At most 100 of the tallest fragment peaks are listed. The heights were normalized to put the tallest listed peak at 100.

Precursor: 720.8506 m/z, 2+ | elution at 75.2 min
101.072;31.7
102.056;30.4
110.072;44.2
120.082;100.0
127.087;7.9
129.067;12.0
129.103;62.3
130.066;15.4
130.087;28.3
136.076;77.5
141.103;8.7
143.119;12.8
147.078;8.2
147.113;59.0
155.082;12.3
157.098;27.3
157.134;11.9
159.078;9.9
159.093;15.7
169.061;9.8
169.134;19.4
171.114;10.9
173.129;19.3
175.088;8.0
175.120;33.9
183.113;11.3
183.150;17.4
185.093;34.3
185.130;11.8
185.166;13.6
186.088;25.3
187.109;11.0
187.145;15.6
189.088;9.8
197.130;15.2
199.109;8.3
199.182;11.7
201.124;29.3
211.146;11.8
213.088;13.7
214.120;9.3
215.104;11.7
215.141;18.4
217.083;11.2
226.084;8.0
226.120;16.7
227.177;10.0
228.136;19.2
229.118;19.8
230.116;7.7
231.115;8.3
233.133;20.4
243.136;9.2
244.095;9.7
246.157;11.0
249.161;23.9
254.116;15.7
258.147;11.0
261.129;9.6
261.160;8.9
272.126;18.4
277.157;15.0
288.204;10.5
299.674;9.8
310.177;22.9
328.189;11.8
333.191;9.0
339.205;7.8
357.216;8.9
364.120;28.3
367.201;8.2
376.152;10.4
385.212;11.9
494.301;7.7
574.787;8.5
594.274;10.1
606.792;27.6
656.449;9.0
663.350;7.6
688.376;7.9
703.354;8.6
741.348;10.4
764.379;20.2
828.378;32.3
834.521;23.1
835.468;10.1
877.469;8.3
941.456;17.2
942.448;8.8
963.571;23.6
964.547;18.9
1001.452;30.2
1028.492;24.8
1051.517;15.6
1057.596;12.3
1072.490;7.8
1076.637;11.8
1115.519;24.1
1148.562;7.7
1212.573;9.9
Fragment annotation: 120.082 = imm(F); 129.103 = y1-H2O; 147.113 = y1; 828.378 = y6; 201.124 = a2; 130.087 = y1-NH3; 606.792 = y10²⁺; 1028.492 = y8; 1115.519 = y9; 764.379 = y6-CH4SO; 229.118 = b2; 272.126 = int. PSS; 941.456 = y7; 254.116 = int. PSS-H2O; 159.093 = imm(W); 385.212 = int. PSSL; 741.348 = y5; 594.274 = y4; 1212.573 = y10; 333.191 = y2
Proposed sequence: IDPSSLSFNM[Oxidation]WK, 0.99
Modified residues: oxidation on M10 | Molecular formula: C65H97N15O20S | Error: +7.7 ppm | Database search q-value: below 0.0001 | Organism: Homo sapiens | Measured neutral mass: 1439.687 Da | Residues the ladder does not order: I1-D2, N9-M10

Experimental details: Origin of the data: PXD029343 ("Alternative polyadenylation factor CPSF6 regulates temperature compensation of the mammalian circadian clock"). Source organism: Homo sapiens. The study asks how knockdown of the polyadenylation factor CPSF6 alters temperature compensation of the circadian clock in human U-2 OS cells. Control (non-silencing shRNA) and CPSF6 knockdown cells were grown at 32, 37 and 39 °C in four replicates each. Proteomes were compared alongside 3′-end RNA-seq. Sample conditions: strain: U-2 OS; material: cells. Proteins were digested with trypsin. Acquisition: HCD on Q Exactive HF.